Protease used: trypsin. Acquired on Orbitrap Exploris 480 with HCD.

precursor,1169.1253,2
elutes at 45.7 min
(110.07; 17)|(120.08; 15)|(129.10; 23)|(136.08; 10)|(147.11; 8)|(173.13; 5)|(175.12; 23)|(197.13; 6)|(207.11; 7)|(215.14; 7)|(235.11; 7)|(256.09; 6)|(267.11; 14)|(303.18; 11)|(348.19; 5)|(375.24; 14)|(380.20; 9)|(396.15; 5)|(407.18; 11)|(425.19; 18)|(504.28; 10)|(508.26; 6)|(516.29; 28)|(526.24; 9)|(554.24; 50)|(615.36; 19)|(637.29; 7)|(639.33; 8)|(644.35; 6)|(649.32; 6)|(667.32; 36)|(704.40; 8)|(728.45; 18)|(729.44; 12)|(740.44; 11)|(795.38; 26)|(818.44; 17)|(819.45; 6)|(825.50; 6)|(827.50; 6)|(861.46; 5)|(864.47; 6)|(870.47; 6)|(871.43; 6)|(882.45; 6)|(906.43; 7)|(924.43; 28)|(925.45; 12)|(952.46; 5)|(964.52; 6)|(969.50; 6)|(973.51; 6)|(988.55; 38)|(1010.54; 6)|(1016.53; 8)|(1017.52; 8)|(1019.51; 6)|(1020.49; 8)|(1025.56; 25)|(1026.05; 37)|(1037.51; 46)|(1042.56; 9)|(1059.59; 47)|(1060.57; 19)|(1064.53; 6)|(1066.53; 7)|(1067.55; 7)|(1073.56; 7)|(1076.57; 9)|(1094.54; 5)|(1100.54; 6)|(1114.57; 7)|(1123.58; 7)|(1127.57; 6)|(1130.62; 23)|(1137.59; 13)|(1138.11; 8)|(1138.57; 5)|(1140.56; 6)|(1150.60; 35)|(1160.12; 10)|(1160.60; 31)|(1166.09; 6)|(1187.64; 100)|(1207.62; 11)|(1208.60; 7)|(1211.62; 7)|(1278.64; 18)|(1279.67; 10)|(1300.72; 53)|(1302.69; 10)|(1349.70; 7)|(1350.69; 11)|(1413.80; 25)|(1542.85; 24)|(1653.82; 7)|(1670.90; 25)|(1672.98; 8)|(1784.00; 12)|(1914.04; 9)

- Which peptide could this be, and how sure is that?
  WTHEIQELLGAAGINSIESLR, 98%

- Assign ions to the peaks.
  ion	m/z
y1 +R	175.12
y3 +SL	375.24
y4 +E	504.28
y6 +SI	704.40
y7 +N	818.44
y9 +GI	988.55
y10 +A	1059.59
y11 +A	1130.62
y12 +G	1187.64
y13 +L	1300.72
y14 +L	1413.80
y15 +E	1542.85
y16 +Q	1670.90
y17 +I	1784.00
y19^2+ +HE	1025.56
b3 +WTH	425.19
b4 +E	554.24
b5 +I	667.32
b6 +Q	795.38
b7 +E	924.43
b8 +L	1037.51
b9 +L	1150.60
b10 +G	1207.62
b11 +A	1278.64
b12 +A	1349.70
y10-NH3	1042.56
y19-H2O^2+	1016.53
y20-NH3^2+	1067.55
b3-H2O	407.18
b5-H2O	649.32
b7-H2O	906.43
b8-H2O	1019.51
b8-NH3	1020.49
b20-NH3^2+	1073.56
a4	526.24
a5	639.33
p-H2O^2+	1160.12
p-NH3^2+	1160.60
int HE	267.11
int HEI	380.20
int HEIQ	508.26
imm H	110.07

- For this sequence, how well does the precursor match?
  The calculated m/z is 1169.1135, so the error is +10.1 ppm.

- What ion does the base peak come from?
  The ion y12 gives the peak at m/z 1187.64; it corresponds to the last 12 residues (GAAGINSIESLR), charge 1+.

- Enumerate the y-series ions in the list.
  y1, y3, y4, y6, y7, y9, y10, y11, y12, y13, y14, y15, y16, y17 and y19.